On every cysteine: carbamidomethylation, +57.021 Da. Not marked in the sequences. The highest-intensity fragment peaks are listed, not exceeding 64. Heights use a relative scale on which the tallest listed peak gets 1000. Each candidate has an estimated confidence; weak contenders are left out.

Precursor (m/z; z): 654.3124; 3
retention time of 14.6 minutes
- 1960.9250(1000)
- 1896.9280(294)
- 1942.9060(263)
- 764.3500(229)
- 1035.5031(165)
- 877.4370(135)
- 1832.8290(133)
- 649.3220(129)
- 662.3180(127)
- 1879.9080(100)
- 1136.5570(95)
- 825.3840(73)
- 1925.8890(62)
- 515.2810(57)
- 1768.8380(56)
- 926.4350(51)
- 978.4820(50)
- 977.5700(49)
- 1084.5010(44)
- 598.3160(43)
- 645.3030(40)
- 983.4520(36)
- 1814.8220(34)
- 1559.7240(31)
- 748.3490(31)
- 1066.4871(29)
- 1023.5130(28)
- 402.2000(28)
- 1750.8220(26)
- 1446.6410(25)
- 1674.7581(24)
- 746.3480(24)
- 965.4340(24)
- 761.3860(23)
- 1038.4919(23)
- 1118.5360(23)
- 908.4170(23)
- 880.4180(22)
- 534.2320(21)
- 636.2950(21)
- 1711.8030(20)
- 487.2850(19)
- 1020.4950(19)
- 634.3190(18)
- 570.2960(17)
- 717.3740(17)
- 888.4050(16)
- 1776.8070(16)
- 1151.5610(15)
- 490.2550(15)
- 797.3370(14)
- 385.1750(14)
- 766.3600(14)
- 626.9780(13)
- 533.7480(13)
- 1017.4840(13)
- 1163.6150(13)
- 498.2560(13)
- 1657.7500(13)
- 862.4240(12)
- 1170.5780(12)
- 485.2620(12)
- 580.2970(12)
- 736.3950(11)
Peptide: KGTDIM(ox)YTGTLDCWRK [99%]
Modifications: oxidation on M6 | Theoretical neutral mass: 1959.9183 Da | Matched intensity: 72% | Backbone bonds with an ion: 13 of 15 | Taxon: Mus musculus
Fragment annotation: 385.1750 is b4-NH3 | 402.2000 is b4 | 487.2850 is a5 | 498.2560 is b5-NH3 | 515.2810 is b5 | 533.7480 is b10-H2O²⁺ | 534.2320 is b10-NH3²⁺ | 598.3160 is b6-CH4SO | 634.3190 is a6 | 649.3220 is y4 | 662.3180 is b6 | 746.3480 is y5-H2O | 761.3860 is b7-CH4SO | 764.3500 is y5 | 825.3840 is b7 | 862.4240 is b8-CH4SO | 877.4370 is y6 | 888.4050 is y14²⁺ | 908.4170 is b8-H2O | 926.4350 is b8 | 965.4340 is b9-H2O | 978.4820 is y7 | 983.4520 is b9 | 1017.4840 is y8-H2O | 1020.4950 is b10-CH4SO | 1035.5031 is y8 | 1066.4871 is b10-H2O | 1084.5010 is b10 | 1118.5360 is y9-H2O | 1136.5570 is y9 | 1446.6410 is y11 | 1559.7240 is y12 | 1657.7500 is y13-NH3 | 1674.7581 is y13 | 1711.8030 is y14-CH4SO | 1750.8220 is b15-CH4SO | 1768.8380 is y15-CH4SO | 1814.8220 is b15 | 1832.8290 is y15 | 1960.9250 is precursor

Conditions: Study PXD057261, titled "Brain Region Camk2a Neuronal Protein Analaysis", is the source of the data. The sample was taken from Mus musculus. Conditions of this sample: extract: BONCAT-labelled protein enrichment (DBCO beads). The digestion used trypsin. Instrument of acquisition: timsTOF Pro.